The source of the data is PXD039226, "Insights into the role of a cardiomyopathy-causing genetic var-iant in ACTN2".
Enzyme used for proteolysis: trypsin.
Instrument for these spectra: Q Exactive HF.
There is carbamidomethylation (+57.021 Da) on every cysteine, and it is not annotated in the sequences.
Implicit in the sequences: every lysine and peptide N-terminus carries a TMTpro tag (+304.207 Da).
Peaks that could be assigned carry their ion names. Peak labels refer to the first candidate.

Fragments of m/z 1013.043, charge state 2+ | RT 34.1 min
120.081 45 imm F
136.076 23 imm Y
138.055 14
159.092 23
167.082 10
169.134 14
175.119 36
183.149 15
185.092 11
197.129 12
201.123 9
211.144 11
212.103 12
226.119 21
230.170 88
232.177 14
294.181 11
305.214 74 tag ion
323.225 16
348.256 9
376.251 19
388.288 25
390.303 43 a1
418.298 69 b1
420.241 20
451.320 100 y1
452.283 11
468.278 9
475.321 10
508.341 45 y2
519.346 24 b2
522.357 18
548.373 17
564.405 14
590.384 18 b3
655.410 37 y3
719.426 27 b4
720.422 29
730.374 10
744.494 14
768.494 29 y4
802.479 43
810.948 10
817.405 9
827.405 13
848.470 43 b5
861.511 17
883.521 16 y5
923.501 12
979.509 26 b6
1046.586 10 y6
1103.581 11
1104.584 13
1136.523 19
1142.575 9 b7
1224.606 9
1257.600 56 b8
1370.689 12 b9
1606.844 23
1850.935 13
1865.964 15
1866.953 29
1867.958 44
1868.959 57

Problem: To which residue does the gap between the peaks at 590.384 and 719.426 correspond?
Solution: Gap: 129.042 | Match: glutamate (E) | Residue mass: 129.043

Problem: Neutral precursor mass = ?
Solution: 2024.071 Da, calculated as (m/z − 1.00728) × 2.

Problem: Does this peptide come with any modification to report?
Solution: No.

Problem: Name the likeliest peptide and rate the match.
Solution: {"ITAEEMYDIFGK": "99%"}

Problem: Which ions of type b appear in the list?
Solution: b1, b2, b3, b4, b5, b6, b7, b8 and b9.

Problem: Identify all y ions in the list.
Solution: y1, y2, y3, y4, y5 and y6.

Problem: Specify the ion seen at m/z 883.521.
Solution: The peak at m/z 883.521 is assigned to y5, which represents the last 5 residues (DIFGK), charge 1+.

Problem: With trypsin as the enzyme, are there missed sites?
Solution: Zero.